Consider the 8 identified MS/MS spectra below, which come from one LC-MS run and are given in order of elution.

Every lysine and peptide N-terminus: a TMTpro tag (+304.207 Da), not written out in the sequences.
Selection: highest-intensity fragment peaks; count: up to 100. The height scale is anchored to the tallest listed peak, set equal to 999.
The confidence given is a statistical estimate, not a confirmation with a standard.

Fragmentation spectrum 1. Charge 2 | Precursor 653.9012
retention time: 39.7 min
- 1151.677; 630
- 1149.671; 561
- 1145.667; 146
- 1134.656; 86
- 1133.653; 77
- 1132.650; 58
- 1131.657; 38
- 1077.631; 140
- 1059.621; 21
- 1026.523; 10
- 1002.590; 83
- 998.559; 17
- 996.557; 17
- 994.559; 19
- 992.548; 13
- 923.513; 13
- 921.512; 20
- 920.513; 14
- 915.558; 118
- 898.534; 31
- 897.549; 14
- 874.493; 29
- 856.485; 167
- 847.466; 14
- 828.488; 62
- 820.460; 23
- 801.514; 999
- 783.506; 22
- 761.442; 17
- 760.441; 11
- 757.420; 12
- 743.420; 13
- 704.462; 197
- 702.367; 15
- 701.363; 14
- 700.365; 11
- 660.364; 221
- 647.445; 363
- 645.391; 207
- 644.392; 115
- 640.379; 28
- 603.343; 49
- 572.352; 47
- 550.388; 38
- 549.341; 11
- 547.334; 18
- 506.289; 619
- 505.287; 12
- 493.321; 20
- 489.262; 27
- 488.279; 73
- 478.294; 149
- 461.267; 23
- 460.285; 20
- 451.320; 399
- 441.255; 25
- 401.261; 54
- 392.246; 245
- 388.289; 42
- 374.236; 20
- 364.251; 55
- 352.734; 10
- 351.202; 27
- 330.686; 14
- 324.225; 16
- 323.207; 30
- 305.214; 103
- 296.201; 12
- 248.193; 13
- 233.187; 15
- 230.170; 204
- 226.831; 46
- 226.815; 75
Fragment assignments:
451.320 y1
550.388 y2
647.445 y3
704.462 y4
352.734 y4²⁺
801.514 y5
401.261 y5²⁺
915.558 y6
392.246 b1
506.289 b2
603.343 b3
660.364 b4
757.420 b5
856.485 b6
898.534 y6-NH3
488.279 b2-H2O
489.262 b2-NH3
364.251 a1
478.294 a2
828.488 a6
645.391 precursor-NH3²⁺
351.202 PGPV internal
305.214 whole tag
What it could be:
- SNPGPVK (99%)

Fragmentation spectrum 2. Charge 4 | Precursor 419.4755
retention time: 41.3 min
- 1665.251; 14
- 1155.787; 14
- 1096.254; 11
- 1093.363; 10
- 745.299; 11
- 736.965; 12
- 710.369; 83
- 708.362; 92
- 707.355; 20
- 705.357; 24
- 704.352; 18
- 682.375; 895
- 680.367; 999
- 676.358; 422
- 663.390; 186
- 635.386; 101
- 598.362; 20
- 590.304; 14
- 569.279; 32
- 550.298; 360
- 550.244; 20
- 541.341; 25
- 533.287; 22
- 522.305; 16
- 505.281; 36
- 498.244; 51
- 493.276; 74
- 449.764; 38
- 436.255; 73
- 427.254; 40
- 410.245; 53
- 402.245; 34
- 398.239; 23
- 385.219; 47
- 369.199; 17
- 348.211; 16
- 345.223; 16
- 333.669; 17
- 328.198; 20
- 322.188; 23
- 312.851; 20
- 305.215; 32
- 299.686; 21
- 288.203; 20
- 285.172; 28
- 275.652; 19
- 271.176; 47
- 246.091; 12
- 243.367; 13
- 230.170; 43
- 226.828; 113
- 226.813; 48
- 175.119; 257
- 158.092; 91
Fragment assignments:
175.119 y1
369.199 y3
498.244 y4
569.279 y5
333.669 y6²⁺
541.341 b2
271.176 b2²⁺
598.362 b3
299.686 b3²⁺
348.211 b4²⁺
505.281 b6²⁺
158.092 y1-NH3
305.215 whole tag
What it could be:
- VHGPWQPAEGHR (90%)

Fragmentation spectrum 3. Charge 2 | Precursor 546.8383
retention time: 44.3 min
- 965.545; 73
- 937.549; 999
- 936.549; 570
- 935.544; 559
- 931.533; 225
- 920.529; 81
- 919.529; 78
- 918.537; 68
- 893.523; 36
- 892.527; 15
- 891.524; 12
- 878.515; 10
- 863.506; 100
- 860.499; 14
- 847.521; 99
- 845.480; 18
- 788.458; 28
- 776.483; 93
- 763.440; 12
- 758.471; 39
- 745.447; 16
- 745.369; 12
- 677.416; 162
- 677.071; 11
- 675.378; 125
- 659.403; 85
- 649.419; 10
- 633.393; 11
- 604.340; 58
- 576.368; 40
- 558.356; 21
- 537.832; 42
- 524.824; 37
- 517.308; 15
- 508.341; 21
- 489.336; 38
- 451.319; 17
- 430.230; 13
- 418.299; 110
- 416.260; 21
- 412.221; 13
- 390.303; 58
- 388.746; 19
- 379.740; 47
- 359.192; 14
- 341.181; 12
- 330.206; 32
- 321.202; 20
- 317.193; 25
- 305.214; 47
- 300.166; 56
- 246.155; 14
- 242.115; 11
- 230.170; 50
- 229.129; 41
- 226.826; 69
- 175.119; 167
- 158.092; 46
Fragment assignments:
175.119 y1
246.155 y2
317.193 y3
416.260 y4
517.308 y5
604.340 y6
675.378 y7
418.299 b1
489.336 b2
576.368 b3
677.416 b4
776.483 b5
847.521 b6
158.092 y1-NH3
229.129 y2-NH3
300.166 y3-NH3
558.356 b3-H2O
659.403 b4-H2O
758.471 b5-H2O
390.303 a1
649.419 a4
537.832 precursor-H2O²⁺
359.192 ASTV internal
305.214 whole tag
What it could be:
- IASTVAAR (99%)

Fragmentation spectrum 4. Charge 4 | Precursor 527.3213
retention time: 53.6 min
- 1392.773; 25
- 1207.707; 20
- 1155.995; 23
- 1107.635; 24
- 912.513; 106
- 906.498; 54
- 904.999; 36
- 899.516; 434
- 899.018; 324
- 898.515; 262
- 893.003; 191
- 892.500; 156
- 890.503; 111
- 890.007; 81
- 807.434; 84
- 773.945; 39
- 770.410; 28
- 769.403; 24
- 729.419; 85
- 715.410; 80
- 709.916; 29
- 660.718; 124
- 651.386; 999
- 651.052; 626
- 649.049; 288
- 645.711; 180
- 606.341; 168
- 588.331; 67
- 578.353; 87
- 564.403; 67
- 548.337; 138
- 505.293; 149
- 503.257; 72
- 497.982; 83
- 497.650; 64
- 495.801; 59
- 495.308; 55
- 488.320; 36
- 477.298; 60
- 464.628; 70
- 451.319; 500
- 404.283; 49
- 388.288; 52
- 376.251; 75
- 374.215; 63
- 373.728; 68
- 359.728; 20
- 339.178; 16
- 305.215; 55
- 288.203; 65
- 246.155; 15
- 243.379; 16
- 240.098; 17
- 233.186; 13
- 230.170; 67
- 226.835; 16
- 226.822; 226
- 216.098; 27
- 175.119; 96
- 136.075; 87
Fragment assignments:
175.119 y1
246.155 y2
374.215 y3
503.257 y4
715.410 y6
773.945 y11²⁺
404.283 b1
373.728 b4²⁺
464.628 b7³⁺
497.650 b8³⁺
578.353 b10³⁺
729.419 b4-NH3
305.215 whole tag
497.982 b8³⁺ M+1
What it could be:
- VRGEVNKVIEQAR (90%)

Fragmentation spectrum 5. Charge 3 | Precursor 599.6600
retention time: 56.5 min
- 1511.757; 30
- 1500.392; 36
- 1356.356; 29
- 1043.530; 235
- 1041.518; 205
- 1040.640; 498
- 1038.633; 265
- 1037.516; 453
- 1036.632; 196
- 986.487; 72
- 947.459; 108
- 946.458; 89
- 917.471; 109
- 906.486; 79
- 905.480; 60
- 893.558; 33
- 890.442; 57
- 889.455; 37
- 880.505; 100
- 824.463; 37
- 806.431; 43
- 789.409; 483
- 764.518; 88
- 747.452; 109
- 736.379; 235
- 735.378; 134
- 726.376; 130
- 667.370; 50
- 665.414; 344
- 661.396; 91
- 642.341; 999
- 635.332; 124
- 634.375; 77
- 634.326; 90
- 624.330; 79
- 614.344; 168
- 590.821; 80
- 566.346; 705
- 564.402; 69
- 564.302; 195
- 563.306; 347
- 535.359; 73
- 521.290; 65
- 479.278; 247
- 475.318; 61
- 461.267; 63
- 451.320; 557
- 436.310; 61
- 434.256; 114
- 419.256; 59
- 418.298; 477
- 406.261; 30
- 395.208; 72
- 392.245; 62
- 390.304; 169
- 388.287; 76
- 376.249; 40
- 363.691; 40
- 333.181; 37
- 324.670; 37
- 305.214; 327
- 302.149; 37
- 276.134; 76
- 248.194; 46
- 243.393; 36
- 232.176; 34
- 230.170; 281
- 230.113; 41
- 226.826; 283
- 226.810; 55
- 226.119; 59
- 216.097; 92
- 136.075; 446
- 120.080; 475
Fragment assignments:
451.320 y1
566.346 y2
665.414 y3
880.505 y5
392.245 b1
479.278 b2
642.341 b3
789.409 b4
917.471 b5
461.267 b2-H2O
624.330 b3-H2O
986.487 b6-H2O
614.344 a3
216.097 QS internal
276.134 FQ internal
120.080 Imm-F
136.075 Imm-Y
305.214 whole tag
What it could be:
- SSYFQSQVDK (99%)

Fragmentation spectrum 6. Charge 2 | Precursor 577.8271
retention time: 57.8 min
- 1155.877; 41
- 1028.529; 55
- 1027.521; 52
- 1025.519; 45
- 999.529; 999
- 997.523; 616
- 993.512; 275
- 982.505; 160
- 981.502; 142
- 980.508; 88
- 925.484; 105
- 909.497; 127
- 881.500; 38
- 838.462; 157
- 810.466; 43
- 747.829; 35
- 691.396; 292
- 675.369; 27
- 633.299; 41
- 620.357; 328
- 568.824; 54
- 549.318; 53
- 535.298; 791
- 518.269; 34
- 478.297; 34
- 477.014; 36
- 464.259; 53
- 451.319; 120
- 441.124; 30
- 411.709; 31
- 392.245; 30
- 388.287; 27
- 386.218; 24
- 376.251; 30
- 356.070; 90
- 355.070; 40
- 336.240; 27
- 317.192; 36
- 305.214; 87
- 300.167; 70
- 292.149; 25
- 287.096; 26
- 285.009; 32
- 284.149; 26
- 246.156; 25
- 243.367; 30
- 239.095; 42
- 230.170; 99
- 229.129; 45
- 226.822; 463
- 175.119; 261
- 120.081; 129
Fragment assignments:
175.119 y1
246.156 y2
317.192 y3
464.259 y4
535.298 y5
392.245 b1
620.357 b3
691.396 b4
838.462 b5
909.497 b6
229.129 y2-NH3
300.167 y3-NH3
518.269 y5-NH3
633.299 y6-NH3
810.466 a5
881.500 a6
568.824 precursor-H2O²⁺
120.081 Imm-F
305.214 whole tag
What it could be:
- SLDAFAAR (99%)

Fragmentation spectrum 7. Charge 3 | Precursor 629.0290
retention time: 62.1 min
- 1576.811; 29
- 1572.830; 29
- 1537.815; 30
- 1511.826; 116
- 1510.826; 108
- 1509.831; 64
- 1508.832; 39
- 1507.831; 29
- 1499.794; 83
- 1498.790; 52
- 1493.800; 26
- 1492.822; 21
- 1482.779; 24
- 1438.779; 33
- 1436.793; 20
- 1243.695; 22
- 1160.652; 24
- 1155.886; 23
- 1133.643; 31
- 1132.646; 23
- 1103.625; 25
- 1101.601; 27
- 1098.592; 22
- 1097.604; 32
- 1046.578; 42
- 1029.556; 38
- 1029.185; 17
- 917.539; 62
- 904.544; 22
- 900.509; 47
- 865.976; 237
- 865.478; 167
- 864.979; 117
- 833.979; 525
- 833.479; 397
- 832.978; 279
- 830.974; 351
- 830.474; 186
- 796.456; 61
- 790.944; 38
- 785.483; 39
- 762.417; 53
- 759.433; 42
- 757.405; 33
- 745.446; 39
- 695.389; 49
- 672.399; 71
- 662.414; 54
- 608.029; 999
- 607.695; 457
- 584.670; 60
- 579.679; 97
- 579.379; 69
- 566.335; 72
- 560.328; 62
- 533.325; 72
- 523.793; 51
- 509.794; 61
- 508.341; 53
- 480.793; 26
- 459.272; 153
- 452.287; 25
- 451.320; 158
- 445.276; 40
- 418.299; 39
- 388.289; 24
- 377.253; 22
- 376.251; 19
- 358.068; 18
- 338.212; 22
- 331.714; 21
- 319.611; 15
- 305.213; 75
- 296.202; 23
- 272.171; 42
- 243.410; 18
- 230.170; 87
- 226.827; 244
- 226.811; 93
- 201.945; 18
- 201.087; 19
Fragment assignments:
451.320 y1
579.379 y2
418.299 b1
533.325 b2
917.539 b5
459.272 b5²⁺
1046.578 b6
523.793 b6²⁺
662.414 y3-CH4SO
904.544 y5-CH4SO
1132.646 y7-CH4SO
672.399 b3-NH3
785.483 b4-NH3
900.509 b5-NH3
1029.556 b6-NH3
607.695 precursor-CH4SO³⁺
305.213 whole tag
1133.643 y7-CH4SO M+1
What it could be:
- LDRIDELM(ox)QK (90%)

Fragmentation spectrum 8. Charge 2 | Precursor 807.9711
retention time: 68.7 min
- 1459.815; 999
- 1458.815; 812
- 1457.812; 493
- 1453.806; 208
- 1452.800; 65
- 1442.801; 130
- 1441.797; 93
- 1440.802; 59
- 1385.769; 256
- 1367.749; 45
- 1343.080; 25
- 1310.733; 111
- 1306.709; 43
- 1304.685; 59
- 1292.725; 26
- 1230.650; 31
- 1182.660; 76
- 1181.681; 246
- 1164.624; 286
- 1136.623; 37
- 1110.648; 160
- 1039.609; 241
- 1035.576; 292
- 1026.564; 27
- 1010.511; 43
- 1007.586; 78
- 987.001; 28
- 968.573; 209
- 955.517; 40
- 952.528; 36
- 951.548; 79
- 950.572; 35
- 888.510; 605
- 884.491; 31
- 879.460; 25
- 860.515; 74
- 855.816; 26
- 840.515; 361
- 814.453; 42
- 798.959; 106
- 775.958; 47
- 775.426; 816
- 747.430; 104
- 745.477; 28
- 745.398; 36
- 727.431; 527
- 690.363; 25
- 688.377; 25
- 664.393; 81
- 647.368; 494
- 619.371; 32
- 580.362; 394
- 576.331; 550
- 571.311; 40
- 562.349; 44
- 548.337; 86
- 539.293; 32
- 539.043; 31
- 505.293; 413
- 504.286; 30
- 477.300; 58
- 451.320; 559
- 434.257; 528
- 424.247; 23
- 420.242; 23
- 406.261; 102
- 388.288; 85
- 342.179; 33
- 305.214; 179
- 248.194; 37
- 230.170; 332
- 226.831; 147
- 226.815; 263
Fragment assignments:
451.320 y1
580.362 y2
727.431 y3
840.515 y4
968.573 y5
1039.609 y6
1110.648 y7
1181.681 y8
434.257 b1
505.293 b2
576.331 b3
647.368 b4
775.426 b5
888.510 b6
1035.576 b7
1164.624 b8
562.349 y2-H2O
951.548 y5-NH3
406.261 a1
477.300 a2
548.337 a3
619.371 a4
747.430 a5
860.515 a6
1007.586 a7
1136.623 a8
798.959 precursor-H2O²⁺
342.179 AAAQ internal
305.214 whole tag
What it could be:
- EAAAQLFEK (99%)

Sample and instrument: Peptides were generated by digestion with trypsin. Mass spectrometer: Orbitrap Fusion Lumos.